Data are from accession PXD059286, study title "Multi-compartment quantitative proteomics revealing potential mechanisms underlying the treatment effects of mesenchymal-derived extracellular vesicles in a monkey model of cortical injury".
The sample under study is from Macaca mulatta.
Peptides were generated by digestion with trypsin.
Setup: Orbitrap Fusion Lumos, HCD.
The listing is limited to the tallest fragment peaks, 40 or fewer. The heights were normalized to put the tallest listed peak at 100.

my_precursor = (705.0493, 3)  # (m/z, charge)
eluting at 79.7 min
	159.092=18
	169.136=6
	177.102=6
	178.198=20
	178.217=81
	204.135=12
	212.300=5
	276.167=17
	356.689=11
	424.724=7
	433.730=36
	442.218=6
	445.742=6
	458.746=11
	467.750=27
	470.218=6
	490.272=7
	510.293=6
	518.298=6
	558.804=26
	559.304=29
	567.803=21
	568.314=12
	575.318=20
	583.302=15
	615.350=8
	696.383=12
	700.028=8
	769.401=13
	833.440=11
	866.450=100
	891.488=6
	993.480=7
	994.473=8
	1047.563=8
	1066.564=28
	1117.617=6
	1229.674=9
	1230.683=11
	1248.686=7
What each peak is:
y2+: 276.167
y4+: 518.298
y5+: 575.318
y6++: 356.689
y7+: 769.401
y8+: 866.450
y8++: 433.730
y9++: 490.272
y10+: 1066.564
b4+: 470.218
b5+: 583.302
b6+: 696.383
b7+: 833.440
b8++: 467.750
b9+: 1047.563
b10++: 567.803
y8-H2O++: 424.724
b8-H2O++: 458.746
b10-H2O++: 558.804
b10-NH3++: 559.304
b11-H2O+: 1229.674
b11-NH3+: 1230.683
b11-H2O++: 615.350
a2+: 177.102
a4+: 442.218
Sequence: GFQHLLHTISLPGHGLETR
Posterior probability: 0.99
Theoretical neutral mass: 2112.1229 Da; Precursor error: +1.5 ppm; Matched intensity: 68%; Backbone bonds with an ion: 13 of 18; Measured neutral mass: 2112.126 Da; Order not fixed by the main ion series: G1-H4, L16-E17, T18-R19